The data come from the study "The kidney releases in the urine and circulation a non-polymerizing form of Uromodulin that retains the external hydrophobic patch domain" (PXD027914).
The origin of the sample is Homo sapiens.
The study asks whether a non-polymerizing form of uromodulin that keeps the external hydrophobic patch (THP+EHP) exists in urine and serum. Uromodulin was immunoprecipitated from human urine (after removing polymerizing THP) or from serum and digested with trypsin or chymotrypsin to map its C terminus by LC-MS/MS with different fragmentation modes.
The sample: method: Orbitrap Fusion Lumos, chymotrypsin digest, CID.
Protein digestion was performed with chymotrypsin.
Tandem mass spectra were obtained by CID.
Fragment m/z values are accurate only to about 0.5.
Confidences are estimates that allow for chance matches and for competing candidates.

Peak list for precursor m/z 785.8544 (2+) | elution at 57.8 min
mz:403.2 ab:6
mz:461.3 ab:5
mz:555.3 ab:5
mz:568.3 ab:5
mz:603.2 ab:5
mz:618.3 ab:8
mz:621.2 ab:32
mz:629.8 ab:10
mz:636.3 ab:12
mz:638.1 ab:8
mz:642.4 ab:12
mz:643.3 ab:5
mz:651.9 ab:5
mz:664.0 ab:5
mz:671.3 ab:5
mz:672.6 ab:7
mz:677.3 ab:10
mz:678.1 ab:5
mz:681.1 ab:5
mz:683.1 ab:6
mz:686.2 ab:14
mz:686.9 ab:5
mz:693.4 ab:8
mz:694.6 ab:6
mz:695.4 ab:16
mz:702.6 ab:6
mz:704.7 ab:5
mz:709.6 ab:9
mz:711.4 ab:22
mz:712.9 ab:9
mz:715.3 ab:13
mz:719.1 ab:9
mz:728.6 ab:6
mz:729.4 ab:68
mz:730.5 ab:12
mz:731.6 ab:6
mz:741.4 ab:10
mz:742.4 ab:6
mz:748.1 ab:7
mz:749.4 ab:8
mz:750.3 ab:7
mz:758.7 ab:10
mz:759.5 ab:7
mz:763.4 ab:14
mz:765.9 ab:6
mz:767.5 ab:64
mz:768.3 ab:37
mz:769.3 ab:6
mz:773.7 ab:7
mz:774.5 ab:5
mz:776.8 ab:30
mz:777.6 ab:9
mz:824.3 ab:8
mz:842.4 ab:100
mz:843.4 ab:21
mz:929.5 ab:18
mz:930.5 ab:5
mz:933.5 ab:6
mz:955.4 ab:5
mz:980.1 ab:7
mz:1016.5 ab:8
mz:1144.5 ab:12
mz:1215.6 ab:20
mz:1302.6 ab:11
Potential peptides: {"FHN(deam)ESLISSQASSY": "unlikely"}
Observed mass: 1569.694 Da
Assigned peaks: 555.3 is y5; 642.4 is y6; 643.3 is y6 13C; 695.4 is b13^2; 711.4 is b6-18 or y7-18; 729.4 is y7 or b6; 776.8 is parent-18^2; 842.4 is y8; 843.4 is y8 13C; 929.5 is b8; 930.5 is b8 13C; 1016.5 is b9; 1144.5 is b10; 1215.6 is b11; 1302.6 is b12